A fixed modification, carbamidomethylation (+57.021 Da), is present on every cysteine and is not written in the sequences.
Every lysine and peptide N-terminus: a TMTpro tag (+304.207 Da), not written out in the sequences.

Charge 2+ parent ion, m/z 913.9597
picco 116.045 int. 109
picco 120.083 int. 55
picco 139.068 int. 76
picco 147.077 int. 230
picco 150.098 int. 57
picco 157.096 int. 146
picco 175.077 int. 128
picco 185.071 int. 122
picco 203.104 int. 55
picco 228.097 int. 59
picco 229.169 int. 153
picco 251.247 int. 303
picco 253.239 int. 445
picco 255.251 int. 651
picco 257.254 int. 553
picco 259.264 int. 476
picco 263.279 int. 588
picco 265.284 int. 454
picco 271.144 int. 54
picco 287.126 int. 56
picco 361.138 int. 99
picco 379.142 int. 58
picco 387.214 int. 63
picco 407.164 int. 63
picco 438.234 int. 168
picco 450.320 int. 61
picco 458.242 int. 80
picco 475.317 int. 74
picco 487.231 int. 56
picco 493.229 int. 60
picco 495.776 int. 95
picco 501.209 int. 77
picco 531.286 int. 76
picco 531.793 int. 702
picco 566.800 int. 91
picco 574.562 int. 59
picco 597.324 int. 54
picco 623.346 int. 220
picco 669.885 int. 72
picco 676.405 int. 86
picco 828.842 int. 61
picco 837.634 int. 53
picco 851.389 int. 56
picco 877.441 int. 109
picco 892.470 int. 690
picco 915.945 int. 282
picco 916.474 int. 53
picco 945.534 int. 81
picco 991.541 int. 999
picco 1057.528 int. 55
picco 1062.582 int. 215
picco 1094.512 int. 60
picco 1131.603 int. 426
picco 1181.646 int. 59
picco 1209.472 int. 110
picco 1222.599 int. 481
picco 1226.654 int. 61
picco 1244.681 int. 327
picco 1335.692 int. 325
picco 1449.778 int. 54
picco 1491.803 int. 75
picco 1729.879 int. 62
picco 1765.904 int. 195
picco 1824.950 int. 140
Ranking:
* IGSNSEVACLLASSD (confidence 99%)
Modifications: only the fixed ones
Molecular formula: C69[13C]7H128N18[15N]2O29S
Error: -0.2 ppm
Intensity explained: 26%
Backbone bonds with an ion: 8 of 14
From protein: Mannose-6-phosphate isomerase (Mpi, G3I837)
Position in protein: 21-35
Peptide ends: one end was not made by the enzyme
Order not shown by the fragments: I1-G2, S3-N4, S5-E6, A12-D15
Peak annotations:
- 361.138: y4-H2O+
- 379.142: y4+
- 458.242: internal ACLL
- 475.317: b2+
- 676.405: b4+
- 892.470: b6+
- 991.541: b7+
- 1062.582: b8+
- 1222.599: b9+
- 1335.692: b10+

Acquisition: This one is from Cricetulus griseus. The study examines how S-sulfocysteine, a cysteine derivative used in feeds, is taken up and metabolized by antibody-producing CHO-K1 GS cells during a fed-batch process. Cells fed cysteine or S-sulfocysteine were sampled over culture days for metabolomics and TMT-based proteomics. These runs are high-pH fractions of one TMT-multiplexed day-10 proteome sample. Sample details: run type: fraction series; strain: CHO-K1 GS; material: cells; extract: tryptic peptides, high pH reversed-phase fraction; fraction: fraction 2. Cleavage enzyme: trypsin. MS used: timsTOF Pro.